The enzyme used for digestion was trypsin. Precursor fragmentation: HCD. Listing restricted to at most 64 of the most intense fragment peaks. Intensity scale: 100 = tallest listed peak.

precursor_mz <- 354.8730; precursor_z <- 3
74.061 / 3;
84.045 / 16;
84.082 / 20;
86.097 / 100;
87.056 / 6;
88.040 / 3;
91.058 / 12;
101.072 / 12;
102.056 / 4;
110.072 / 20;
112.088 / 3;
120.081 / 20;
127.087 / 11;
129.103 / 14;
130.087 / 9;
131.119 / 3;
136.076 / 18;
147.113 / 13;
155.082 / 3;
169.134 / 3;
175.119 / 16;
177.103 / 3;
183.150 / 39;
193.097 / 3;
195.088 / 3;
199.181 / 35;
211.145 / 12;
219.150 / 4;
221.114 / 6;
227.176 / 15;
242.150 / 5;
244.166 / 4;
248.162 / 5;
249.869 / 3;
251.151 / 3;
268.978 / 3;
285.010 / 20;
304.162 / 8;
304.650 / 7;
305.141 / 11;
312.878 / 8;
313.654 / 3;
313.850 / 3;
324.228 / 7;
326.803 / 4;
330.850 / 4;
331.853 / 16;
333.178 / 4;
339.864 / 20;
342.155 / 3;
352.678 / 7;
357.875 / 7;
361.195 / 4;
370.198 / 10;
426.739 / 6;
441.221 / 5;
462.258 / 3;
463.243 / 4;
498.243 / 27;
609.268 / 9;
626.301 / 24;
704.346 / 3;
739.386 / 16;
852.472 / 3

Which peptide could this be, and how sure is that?
- PILLQGHER 99%

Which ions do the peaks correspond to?
84.045: immonium E-H2O
86.097: immonium L/I
101.072: immonium Q
102.056: immonium E
110.072: immonium H
112.088: immonium R-NH3
175.119: y1
183.150: a2
195.088: int. GH
199.181: int. IL-CO
211.145: b2
221.114: y3^2+
227.176: int. IL
242.150: int. LQ
304.162: y2
304.650: y5-H2O^2+
305.141: y5-NH3^2+
313.654: y5^2+
324.228: b3
361.195: y6-H2O^2+
370.198: y6^2+
426.739: y7^2+
441.221: y3
498.243: y4
626.301: y5
739.386: y6
852.472: y7

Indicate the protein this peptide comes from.
Eukaryotic translation initiation factor 3 subunit I (EIF3I, Q13347), residues 3 to 11.

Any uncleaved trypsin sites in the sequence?
Count: 0.

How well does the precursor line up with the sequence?
Theoretical m/z 354.8733; mass error -0.9 ppm.